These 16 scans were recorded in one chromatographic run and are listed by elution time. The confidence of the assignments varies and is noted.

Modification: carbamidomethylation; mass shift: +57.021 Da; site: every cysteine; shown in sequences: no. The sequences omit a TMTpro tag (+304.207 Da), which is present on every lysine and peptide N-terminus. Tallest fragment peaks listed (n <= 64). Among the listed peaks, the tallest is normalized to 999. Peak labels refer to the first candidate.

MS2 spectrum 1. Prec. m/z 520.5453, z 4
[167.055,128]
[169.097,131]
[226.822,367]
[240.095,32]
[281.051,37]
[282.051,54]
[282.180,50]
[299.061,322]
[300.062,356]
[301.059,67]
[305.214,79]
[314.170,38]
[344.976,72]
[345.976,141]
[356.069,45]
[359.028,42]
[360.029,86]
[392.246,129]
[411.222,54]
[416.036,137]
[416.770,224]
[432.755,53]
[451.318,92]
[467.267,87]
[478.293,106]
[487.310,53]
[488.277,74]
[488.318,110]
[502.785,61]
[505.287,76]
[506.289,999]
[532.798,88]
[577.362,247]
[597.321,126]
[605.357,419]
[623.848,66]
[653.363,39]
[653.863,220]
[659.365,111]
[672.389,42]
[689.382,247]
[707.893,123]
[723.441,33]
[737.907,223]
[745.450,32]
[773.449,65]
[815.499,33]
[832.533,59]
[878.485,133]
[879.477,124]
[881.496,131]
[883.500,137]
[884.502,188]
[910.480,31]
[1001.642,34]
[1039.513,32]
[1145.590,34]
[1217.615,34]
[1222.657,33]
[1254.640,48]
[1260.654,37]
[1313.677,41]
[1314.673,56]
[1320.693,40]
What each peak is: -
Potential peptides: unassigned

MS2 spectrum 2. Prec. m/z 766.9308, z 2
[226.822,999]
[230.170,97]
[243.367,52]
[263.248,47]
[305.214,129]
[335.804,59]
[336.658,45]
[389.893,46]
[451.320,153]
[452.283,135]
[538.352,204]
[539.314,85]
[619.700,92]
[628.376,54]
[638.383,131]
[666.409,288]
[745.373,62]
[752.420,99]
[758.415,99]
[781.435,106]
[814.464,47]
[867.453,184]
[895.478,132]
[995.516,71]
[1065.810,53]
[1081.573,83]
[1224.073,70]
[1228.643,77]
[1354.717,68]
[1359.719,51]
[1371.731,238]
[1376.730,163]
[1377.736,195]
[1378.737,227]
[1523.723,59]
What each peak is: 305.214 (whole tag), 451.320 (y1), 452.283 (b1), 538.352 (y2), 539.314 (b2), 638.383 (b3), 666.409 (y3), 752.420 (b4), 758.415 (parent-NH3^2), 781.435 (y4), 867.453 (b5), 895.478 (y5), 995.516 (b6), 1081.573 (y7)
Potential peptides:
#1 FSVNN(deam)QSK [very strong, 99%]
Modified residues: deamidation on N5
Elemental formula: C55[13C]14H111N13[15N]4O21
Calculated monoisotopic mass: 1531.8492 Da
Precursor mass error: -1.4 ppm
Intensity explained: 40%
Residues the ladder does not order: none

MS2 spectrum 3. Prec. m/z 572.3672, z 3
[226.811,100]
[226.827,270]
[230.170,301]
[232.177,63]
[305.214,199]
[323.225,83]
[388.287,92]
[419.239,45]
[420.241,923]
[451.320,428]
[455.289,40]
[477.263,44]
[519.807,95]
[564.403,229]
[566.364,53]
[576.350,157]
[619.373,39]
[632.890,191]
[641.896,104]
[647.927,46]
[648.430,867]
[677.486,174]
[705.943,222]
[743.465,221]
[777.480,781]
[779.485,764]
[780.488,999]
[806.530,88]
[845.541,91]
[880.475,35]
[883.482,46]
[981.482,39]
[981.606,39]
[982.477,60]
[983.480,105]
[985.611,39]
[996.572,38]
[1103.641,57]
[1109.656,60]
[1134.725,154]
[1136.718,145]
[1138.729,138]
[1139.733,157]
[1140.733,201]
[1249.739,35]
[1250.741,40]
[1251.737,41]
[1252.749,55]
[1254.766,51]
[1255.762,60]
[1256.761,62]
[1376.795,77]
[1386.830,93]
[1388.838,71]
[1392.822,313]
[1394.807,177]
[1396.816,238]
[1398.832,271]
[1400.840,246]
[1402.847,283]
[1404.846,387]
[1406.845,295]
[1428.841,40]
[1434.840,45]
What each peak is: 305.214 (whole tag), 420.241 (b1), 451.320 (y1), 455.289 (b3^2), 477.263 (b2), 519.807 (b4^2), 564.403 (y2), 566.364 (parent-H2O^3), 576.350 (b5^2), 619.373 (int GKE), 632.890 (b6^2), 648.430 (y6^2), 677.486 (y3), 806.530 (y4)
Potential peptides:
#1 N(deam)GKELLK [very strong, 99%]
Modified residues: deamidation on N1
Elemental formula: C59[13C]21H138N12[15N]6O21
Calculated monoisotopic mass: 1714.0811 Da
Precursor mass error: -0.7 ppm
Intensity explained: 30%
Residues the ladder does not order: none

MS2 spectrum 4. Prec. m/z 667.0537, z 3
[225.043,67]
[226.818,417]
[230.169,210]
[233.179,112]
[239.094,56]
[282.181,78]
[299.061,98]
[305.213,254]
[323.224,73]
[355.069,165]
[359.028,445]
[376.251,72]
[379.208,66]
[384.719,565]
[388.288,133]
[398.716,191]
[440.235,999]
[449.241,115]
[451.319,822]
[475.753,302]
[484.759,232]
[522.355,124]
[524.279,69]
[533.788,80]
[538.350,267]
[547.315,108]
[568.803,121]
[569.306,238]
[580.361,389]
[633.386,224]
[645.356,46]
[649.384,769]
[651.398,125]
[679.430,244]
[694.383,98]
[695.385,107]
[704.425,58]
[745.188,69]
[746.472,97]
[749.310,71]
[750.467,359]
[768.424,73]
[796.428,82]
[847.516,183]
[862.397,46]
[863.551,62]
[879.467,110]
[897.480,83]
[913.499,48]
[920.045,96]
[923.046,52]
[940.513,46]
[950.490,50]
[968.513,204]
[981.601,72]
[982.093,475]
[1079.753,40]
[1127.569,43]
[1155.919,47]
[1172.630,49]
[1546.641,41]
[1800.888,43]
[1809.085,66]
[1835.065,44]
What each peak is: 282.181 (int PAI), 305.213 (whole tag), 398.716 (b5^2), 440.235 (b6-H2O^2), 449.241 (b6^2), 451.319 (y1), 475.753 (b7-H2O^2), 484.759 (b7^2), 524.279 (b8-H2O^2), 568.803 (b9^2), 580.361 (y2), 679.430 (y3), 750.467 (y4), 796.428 (b5), 863.551 (y5), 879.467 (b6-H2O), 897.480 (b6), 940.513 (a7), 968.513 (b7)
Potential peptides:
#1 SHD(-h2o)GLTAPAIAVEK [weak, 55%]
#2 S(-h2o)HDGLTAPAIAVEK [very weak, 35%]
#3 other [very weak, 10%]
These differ only in where the modification sits.

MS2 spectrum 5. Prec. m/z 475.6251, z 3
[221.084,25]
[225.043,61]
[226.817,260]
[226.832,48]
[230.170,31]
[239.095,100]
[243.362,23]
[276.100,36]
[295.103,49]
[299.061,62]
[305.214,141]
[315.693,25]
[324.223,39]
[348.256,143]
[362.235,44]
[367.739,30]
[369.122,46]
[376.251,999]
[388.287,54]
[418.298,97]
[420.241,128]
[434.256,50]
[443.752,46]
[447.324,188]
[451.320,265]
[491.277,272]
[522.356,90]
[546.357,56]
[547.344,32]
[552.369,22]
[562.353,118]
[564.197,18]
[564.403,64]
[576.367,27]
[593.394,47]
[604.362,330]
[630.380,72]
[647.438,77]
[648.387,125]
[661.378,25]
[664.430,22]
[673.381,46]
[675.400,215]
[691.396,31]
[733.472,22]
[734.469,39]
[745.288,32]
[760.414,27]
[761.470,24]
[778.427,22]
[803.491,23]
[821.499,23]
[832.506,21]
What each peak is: 305.214 (whole tag), 324.223 (y3^2), 367.739 (y4^2), 420.241 (b1), 451.320 (y1), 491.277 (b2), 576.367 (a3), 604.362 (b3), 647.438 (y3), 673.381 (b4-H2O), 691.396 (b4), 734.469 (y4), 760.414 (b5-H2O), 778.427 (b5), 803.491 (y5-H2O), 821.499 (y5)
Potential peptides:
#1 DALSSLT(-h2o)K [moderate, 70%]
#2 other [very weak, 30%]

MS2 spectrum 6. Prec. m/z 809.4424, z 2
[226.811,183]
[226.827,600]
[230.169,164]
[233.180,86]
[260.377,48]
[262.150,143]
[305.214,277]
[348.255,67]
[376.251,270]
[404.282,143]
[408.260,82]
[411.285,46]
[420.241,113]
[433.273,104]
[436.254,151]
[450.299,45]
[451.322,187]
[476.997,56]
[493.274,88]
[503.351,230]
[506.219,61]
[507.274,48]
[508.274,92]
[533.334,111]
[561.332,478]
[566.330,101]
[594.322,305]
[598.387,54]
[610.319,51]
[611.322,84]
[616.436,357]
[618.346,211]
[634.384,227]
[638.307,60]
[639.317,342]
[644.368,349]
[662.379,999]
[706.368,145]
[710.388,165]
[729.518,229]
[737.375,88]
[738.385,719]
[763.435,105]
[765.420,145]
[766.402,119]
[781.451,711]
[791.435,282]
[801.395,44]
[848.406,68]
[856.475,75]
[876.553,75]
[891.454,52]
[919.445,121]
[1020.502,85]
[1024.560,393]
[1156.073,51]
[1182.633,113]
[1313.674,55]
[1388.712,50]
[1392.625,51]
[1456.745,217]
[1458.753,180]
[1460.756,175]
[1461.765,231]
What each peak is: 305.214 (whole tag), 408.260 (a1), 436.254 (b1), 451.322 (y1), 493.274 (b2), 566.330 (a3), 594.322 (b3), 598.387 (y2), 856.475 (y4), 891.454 (b6), 1020.502 (b7), 1024.560 (y6), 1182.633 (y8)
Potential peptides:
#1 MGTPAET(fo)FK [weak, 40%]
#2 other [weak, 60%]

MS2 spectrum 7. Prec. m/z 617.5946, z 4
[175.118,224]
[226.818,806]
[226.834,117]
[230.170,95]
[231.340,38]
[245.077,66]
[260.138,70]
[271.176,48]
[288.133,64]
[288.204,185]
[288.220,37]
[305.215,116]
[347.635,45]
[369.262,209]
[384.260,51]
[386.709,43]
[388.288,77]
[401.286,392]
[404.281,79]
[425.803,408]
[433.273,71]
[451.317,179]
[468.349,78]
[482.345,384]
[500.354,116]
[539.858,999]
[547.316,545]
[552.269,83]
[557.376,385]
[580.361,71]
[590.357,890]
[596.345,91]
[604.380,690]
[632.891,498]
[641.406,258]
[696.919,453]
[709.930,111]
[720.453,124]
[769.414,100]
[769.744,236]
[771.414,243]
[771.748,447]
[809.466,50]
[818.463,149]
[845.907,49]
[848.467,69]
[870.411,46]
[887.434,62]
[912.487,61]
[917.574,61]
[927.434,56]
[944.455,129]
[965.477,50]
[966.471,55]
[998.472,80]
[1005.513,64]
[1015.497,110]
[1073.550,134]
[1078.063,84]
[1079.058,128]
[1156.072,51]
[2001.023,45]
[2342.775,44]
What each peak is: 175.118 (y1), 245.077 (int DE), 271.176 (y2-NH3), 288.204 (y2), 305.215 (whole tag), 369.262 (b1^2), 384.260 (y3-NH3), 401.286 (y3), 425.803 (b2^2), 482.345 (b3^2), 500.354 (y4), 539.858 (b4^2), 557.376 (y5), 604.380 (b5^2), 632.891 (b6^2), 696.919 (b7^2), 818.463 (b10^2)
Potential peptides:
#1 KLLDEGQAGDNCGVLLR isolated at M+1 [strong, 95%]
#2 KLLDEGQAGDN(deam)CGVLLR [very weak, 5%]
The extra dalton could be deamidation or an isotope peak.
Modified residues: only the fixed ones
Elemental formula: C93[13C]14H182N26[15N]4O33S
Calculated monoisotopic mass: 2465.3557 Da
Intensity explained: 46%
Residues the ladder does not order: A8-D10, N11-C12

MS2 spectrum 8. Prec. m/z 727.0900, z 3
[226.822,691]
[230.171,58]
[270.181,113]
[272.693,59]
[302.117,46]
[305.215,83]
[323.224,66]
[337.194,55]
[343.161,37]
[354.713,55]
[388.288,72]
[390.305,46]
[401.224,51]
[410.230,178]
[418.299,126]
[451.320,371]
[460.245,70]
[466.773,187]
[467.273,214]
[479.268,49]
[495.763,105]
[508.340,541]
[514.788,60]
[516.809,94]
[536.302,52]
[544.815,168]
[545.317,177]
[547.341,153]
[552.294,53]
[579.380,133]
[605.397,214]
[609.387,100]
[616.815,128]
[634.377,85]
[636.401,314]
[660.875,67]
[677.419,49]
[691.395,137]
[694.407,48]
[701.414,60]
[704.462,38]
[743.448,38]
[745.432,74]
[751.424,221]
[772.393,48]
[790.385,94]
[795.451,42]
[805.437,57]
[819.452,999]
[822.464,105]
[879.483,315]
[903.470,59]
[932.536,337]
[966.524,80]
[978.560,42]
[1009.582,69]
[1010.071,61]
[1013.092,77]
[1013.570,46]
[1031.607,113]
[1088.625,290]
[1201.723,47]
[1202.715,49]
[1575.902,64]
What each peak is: 270.181 (int IVG), 305.215 (whole tag), 343.161 (int VGAN(deam)), 390.305 (a1), 418.299 (b1), 451.320 (y1), 508.340 (y2), 547.341 (b2), 579.380 (y3), 634.377 (b3), 636.401 (y4), 691.395 (b4), 751.424 (y5), 805.437 (y6-NH3), 819.452 (b5), 822.464 (y6), 879.483 (y7), 932.536 (b6), 978.560 (y8), 1031.607 (b7), 1088.625 (b8), 1201.723 (b9)
Potential peptides:
#1 IESGQIVGLVGAN(deam)GAGK [very strong, 99%]
Modified residues: deamidation on N13
Elemental formula: C83[13C]14H165N21[15N]4O30
Calculated monoisotopic mass: 2178.2505 Da
Precursor mass error: -1.1 ppm
Intensity explained: 53%
Residues the ladder does not order: none

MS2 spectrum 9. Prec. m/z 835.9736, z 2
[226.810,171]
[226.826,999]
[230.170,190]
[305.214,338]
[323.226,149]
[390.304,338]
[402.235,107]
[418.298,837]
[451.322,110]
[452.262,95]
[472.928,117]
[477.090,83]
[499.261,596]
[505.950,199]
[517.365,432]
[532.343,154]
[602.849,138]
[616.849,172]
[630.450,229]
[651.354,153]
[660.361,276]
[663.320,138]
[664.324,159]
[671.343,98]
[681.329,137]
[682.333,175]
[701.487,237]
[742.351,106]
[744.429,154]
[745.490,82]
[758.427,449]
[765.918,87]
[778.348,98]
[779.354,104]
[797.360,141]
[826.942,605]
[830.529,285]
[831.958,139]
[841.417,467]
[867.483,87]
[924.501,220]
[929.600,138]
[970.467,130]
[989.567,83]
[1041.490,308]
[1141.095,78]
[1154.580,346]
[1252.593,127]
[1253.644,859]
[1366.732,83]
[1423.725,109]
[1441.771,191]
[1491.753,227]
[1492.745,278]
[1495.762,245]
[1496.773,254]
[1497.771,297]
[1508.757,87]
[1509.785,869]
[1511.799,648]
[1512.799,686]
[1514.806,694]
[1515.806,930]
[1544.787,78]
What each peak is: 305.214 (whole tag), 390.304 (a1), 418.298 (b1), 499.261 (y5), 517.365 (b2), 630.450 (b3), 701.487 (b4), 742.351 (y7), 830.529 (b5), 841.417 (y8), 929.600 (b6), 970.467 (y9), 1041.490 (y10), 1154.580 (y11), 1253.644 (y12)
Potential peptides:
#1 IVLAEVQDN(-nh3)GIGR [moderate, 70%]
#2 other [very weak, 30%]

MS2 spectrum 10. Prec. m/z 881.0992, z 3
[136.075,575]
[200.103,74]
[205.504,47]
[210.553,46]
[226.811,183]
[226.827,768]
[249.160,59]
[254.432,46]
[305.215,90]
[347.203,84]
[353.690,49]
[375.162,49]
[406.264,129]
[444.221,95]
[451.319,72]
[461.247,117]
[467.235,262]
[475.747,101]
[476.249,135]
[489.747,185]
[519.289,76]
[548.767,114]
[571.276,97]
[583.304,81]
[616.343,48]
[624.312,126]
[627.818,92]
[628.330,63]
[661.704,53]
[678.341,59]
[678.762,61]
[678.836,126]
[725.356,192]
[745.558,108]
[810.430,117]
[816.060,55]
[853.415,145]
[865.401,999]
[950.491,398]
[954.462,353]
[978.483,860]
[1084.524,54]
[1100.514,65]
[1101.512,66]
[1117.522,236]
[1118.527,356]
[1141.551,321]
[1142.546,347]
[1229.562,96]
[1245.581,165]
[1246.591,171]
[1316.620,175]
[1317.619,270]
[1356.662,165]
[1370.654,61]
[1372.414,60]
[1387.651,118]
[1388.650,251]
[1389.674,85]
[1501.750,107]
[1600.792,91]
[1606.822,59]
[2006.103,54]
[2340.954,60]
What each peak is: 136.075 (imm. Y), 200.103 (int AQ), 305.215 (whole tag), 347.203 (y3), 444.221 (y4-NH3), 461.247 (y4), 583.304 (b2), 624.312 (y5), 725.356 (y6), 853.415 (y7), 865.401 (b5), 950.491 (a6), 954.462 (y8), 978.483 (b6), 1117.522 (y9), 1141.551 (b7), 1142.546 (b7 M+1), 1245.581 (y10), 1246.591 (y10 M+1), 1316.620 (y11), 1317.619 (y11 M+1), 1387.651 (y12)
Potential peptides:
#1 YDAN(-nh3)NIYLAAQYTQTYNATR [very weak, 35%]
#2 YDANN(-nh3)IYLAAQYTQTYNATR [very weak, 35%]
#3 other [very weak, 30%]
These differ only in where the modification sits.

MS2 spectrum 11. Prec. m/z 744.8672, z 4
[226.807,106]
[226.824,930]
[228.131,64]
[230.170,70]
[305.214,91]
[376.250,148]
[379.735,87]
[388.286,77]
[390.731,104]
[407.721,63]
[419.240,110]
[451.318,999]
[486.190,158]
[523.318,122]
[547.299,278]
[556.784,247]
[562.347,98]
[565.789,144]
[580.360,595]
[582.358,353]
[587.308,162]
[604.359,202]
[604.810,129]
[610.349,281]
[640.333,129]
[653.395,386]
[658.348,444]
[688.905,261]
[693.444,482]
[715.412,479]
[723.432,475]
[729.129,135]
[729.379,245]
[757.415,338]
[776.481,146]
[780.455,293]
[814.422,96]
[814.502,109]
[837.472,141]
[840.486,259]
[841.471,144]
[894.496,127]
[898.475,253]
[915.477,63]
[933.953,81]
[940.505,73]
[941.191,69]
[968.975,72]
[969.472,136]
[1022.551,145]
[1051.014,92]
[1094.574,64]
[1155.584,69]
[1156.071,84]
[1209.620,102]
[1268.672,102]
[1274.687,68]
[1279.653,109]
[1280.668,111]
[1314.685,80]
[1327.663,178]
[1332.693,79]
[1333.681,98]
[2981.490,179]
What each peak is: 228.131 (int AVG), 305.214 (whole tag), 451.318 (y1), 582.358 (y2), 587.308 (b3), 640.333 (b4-H2O), 653.395 (y3), 658.348 (b4), 757.415 (b5), 814.422 (b6), 898.475 (y6), 915.477 (b7)
Potential peptides:
#1 N(-nh3)GQAVGTNTIGSSEACMLGGMAMK [very weak, 25%]
#2 NGQ(-nh3)AVGTNTIGSSEACMLGGMAMK [very weak, 10%]
#3 other [moderate, 65%]
These differ only in where the modification sits.

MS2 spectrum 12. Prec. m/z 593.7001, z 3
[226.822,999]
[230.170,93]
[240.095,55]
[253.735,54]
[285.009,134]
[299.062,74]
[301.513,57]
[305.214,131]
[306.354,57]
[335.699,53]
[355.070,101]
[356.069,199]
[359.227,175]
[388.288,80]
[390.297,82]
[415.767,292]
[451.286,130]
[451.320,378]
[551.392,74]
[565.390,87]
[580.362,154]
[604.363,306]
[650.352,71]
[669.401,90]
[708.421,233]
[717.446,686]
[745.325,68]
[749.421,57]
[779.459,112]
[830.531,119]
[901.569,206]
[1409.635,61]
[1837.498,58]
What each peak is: 305.214 (whole tag), 451.320 (y1), 580.362 (y2), 604.363 (b3), 708.421 (y4), 717.446 (b4), 779.459 (y5), 830.531 (b5), 901.569 (b6)
Potential peptides:
#1 Q(deam)VAILAVAGAEK [strong, 95%]
Modified residues: deamidation on Q1
Elemental formula: C68[13C]14H141N15[15N]4O23
Calculated monoisotopic mass: 1778.0799 Da
Precursor mass error: -0.8 ppm
Intensity explained: 42%
Residues the ladder does not order: Q1-A3, G9-A10

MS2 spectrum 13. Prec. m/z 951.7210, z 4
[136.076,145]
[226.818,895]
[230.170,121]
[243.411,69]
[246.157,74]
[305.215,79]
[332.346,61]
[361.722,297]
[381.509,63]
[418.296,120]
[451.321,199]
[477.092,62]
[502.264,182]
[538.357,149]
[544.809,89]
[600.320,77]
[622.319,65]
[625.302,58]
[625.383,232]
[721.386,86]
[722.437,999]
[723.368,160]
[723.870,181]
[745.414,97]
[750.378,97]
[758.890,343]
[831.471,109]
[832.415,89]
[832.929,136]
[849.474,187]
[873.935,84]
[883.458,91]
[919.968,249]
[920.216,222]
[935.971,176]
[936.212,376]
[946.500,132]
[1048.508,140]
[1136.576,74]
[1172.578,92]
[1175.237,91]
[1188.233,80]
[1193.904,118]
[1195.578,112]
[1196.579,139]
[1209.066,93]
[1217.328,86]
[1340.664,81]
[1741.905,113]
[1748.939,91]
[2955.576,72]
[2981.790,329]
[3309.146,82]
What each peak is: 136.076 (imm. Y), 305.215 (whole tag), 361.722 (y4^2), 418.296 (b1), 451.321 (y1), 502.264 (b6^2), 538.357 (y2), 600.320 (b8-H2O^2), 625.383 (y3), 722.437 (y4), 723.368 (b10^2), 723.870 (b10^2 M+1), 750.378 (b11-NH3^2), 758.890 (b11^2), 831.471 (b4), 832.415 (b12^2), 873.935 (b13-H2O^2), 946.500 (b5)
Potential peptides:
#1 IFHEN(deam)GITNNAFTTNDYTGFYENLPSSK [strong, 90%]
Modified residues: deamidation on N5
Elemental formula: C159[13C]14H253N37[15N]4O55
Calculated monoisotopic mass: 3802.8612 Da
Precursor mass error: -1.7 ppm
Intensity explained: 43%
Residues the ladder does not order: F2-E4, I7-N10, T13-L24

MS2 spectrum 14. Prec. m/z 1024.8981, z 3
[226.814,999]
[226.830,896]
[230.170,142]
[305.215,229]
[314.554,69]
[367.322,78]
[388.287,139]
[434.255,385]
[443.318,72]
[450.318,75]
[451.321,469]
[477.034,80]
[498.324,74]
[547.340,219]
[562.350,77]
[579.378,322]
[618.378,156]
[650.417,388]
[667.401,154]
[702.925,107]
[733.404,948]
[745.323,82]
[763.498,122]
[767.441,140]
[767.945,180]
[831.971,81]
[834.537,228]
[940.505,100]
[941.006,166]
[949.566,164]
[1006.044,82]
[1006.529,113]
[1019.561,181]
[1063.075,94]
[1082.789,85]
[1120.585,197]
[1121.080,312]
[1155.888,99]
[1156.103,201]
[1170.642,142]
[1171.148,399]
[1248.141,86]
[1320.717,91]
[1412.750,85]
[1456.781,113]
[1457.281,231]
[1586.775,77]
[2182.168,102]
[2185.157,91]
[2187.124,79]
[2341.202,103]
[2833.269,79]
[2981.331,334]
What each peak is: 305.215 (whole tag), 434.255 (b1), 451.321 (y1), 547.340 (b2), 562.350 (y2-NH3), 579.378 (y2), 618.378 (b3), 650.417 (y3), 667.401 (b7^2), 702.925 (b8^2), 733.404 (b4), 763.498 (y4), 767.441 (b9^2), 767.945 (b9^2 M+1), 834.537 (y5), 940.505 (b11^2), 941.006 (b11^2 M+1), 949.566 (y6), 1170.642 (y15^2)
Potential peptides:
#1 EIADPAKAEQW(diox)MLDALAQK [strong, 85%]
#2 other [very weak, 15%]
Modified residues: dioxidation on W11
Elemental formula: C118[13C]21H225N27[15N]6O41S
Calculated monoisotopic mass: 3071.6783 Da
Precursor mass error: -1.9 ppm
Intensity explained: 44%
Residues the ladder does not order: P5-K7, Q10-W11, M12-L13

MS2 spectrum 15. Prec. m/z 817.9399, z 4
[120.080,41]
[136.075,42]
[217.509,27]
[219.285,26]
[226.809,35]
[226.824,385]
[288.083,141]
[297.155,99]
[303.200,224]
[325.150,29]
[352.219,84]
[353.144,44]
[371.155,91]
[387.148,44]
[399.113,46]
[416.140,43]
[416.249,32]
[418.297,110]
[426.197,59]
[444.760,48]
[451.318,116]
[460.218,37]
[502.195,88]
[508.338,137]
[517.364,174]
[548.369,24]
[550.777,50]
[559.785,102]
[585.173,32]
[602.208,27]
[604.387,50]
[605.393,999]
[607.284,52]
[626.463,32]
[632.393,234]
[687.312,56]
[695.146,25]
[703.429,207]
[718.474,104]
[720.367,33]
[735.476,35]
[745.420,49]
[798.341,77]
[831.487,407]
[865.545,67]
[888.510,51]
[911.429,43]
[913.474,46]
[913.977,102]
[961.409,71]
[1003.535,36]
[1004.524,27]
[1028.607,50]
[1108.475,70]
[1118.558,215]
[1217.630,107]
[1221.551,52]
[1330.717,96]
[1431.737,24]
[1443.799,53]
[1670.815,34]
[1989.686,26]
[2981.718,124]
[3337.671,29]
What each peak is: 120.080 (imm. F), 136.075 (imm. Y), 288.083 (int GN(deam)D), 297.155 (int PAQ), 303.200 (y3^2), 371.155 (int PGTD), 387.148 (int GN(deam)DV), 416.140 (int QGN(deam)D), 418.297 (b1), 451.318 (y1), 460.218 (int PAQY), 502.195 (int PGTDM), 508.338 (y2), 517.364 (b2), 605.393 (y3), 607.284 (int PAQYF), 632.393 (b3), 703.429 (b4), 718.474 (y4), 720.367 (int PAQYFL), 831.487 (b5), 865.545 (y5), 888.510 (b6), 913.474 (y14^2), 1003.535 (b7), 1028.607 (y6), 1118.558 (b8), 1217.630 (b9), 1330.717 (b10), 1443.799 (b11)
Potential peptides:
#1 IVDAQGN(deam)DVLIPGTDMPAQYFLPGK [very strong, 99%]
Modified residues: deamidation on N7
Elemental formula: C136[13C]14H236N30[15N]4O44S
Calculated monoisotopic mass: 3267.7346 Da
Precursor mass error: -1.3 ppm
Intensity explained: 68%
Residues the ladder does not order: P12-Q19

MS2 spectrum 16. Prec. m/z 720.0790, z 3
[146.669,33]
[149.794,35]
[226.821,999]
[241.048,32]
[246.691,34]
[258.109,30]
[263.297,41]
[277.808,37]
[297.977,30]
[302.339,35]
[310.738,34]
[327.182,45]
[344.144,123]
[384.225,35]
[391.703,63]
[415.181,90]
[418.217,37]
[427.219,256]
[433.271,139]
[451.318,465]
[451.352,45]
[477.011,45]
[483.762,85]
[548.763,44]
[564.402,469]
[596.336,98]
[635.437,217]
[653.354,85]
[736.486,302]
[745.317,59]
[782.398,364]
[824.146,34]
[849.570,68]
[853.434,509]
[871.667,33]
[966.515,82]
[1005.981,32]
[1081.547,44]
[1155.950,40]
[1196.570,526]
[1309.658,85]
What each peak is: 258.109 (int GEA), 344.144 (int LDD), 415.181 (int ALDD), 433.271 (b1), 451.318 (y1), 564.402 (y2), 596.336 (b2), 635.437 (y3), 653.354 (b3), 736.486 (y4), 782.398 (b4), 849.570 (y5), 853.434 (b5), 966.515 (b6), 1081.547 (b7), 1196.570 (b8), 1309.658 (b9)
Potential peptides:
#1 QYGEALDDLLTAIK [very strong, 99%]
Modified residues: only the fixed ones
Elemental formula: C85[13C]14H162N18[15N]4O30
Calculated monoisotopic mass: 2157.2178 Da
Precursor mass error: -1.2 ppm
Intensity explained: 63%
Residues the ladder does not order: none

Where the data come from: Proteins were proteolysed with trypsin. Measurements were performed with Orbitrap Fusion Lumos as the instrument.